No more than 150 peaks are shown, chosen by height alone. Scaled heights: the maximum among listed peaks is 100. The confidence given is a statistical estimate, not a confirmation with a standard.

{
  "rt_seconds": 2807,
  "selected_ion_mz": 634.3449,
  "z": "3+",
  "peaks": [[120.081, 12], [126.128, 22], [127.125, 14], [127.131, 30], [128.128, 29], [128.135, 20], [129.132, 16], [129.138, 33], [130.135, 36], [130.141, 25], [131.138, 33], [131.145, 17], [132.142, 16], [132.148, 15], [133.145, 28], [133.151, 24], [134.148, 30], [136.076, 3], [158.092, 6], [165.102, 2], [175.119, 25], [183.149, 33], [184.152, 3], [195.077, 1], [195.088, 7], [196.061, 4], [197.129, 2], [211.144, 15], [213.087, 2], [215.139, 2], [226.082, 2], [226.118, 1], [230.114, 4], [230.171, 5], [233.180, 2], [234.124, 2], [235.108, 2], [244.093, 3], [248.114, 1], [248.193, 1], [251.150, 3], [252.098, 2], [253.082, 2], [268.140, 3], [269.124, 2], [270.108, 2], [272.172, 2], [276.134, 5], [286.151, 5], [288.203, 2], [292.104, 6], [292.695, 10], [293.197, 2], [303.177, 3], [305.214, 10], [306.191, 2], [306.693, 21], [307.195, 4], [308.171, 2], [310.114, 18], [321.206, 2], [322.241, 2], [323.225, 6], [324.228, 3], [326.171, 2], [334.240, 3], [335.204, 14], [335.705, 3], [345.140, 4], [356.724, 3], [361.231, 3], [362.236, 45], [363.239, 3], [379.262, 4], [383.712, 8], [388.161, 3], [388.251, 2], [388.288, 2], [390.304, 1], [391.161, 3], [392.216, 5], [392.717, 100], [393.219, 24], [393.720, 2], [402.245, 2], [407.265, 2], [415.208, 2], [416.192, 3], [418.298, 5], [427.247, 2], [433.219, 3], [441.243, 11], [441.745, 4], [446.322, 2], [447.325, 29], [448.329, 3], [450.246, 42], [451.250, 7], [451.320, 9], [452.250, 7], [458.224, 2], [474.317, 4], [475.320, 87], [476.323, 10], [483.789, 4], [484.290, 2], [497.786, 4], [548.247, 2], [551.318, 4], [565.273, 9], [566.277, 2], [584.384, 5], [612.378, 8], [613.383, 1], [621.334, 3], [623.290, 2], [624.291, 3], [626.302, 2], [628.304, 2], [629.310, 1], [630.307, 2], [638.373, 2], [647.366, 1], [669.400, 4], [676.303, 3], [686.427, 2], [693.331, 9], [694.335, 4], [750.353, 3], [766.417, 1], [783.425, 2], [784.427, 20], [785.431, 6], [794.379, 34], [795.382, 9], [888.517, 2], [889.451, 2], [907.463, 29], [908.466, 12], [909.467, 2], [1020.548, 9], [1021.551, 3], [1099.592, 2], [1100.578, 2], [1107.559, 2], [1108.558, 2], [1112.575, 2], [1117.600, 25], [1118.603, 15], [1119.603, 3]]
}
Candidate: (+304.21)-GLHGDPLLTQDFQR
Estimated probability: 0.99
Chemical formula: C78[13C]7H134N22[15N]2O25
Precursor mass error: +0.1 ppm
Bonds covered: 13 of 13
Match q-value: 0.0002
Source protein: DDB1- and CUL4-associated factor 5 (Dcaf5, A6HCI8)
Order not fixed by the main ion series: none
Peak assignments: 120.081 imm F; 126.128 reporter; 127.125 reporter; 127.131 reporter; 128.128 reporter; 128.135 reporter; 129.132 reporter; 129.138 reporter; 130.135 reporter; 130.141 reporter; 131.138 reporter; 131.145 reporter; 132.142 reporter; 132.148 reporter; 133.145 reporter; 133.151 reporter; 134.148 reporter; 158.092 y1-NH3; 175.119 y1; 183.149 int. PL-CO; 184.152 int. PL-CO iso1; 195.088 int. HG; 197.129 int. LT-H2O; 211.144 int. PL; 213.087 int. DP; 215.139 int. LT; 230.114 int. TQ; 244.093 int. QD; 251.150 int. LH; 270.108 int. GDP; 276.134 int. FQ; 286.151 y2-NH3; 303.177 y2; 305.214 cleaved tag; 306.693 b3++; 307.195 b3++ iso1; 308.171 int. LHG; 310.114 int. HGD; 324.228 int. PLL; 326.171 int. DPL; 334.240 a1; 335.204 b4++; 335.705 b4++ iso1; 345.140 int. TQD; 362.236 b1; 363.239 b1 iso1; 383.712 b5-H2O++; 391.161 int. QDF; 392.717 b5++; 393.219 b5++ iso1; 393.720 b5++ iso2; 433.219 y3-NH3; 441.243 b6++; 441.745 b6++ iso1; 447.325 a2; 448.329 a2 iso1; 450.246 y3; 451.250 y3 iso1; 458.224 int. LTQD; 475.320 b2; 476.323 b2 iso1; 497.786 b7++; 548.247 y4-NH3; 565.273 y4; 566.277 y4 iso1; 584.384 a3; 612.378 b3; 613.383 b3 iso1; 669.400 b4; 676.303 y5-NH3; 693.331 y5; 694.335 y5 iso1; 766.417 b5-H2O; 784.427 b5; 785.431 b5 iso1; 794.379 y6; 795.382 y6 iso1; 889.451 y7-H2O; 907.463 y7; 908.466 y7 iso1; 909.467 y7 iso2; 1020.548 y8; 1021.551 y8 iso1; 1099.592 y9-H2O; 1100.578 y9-NH3; 1117.600 y9; 1118.603 y9 iso1; 1119.603 y9 iso2

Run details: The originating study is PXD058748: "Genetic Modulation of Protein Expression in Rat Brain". Origin (species): Rattus norvegicus. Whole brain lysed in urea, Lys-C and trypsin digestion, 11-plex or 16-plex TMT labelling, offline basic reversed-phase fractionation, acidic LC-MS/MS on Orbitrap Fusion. Sample conditions: material: whole brain. Protease used: trypsin. Acquired on Orbitrap Fusion with HCD.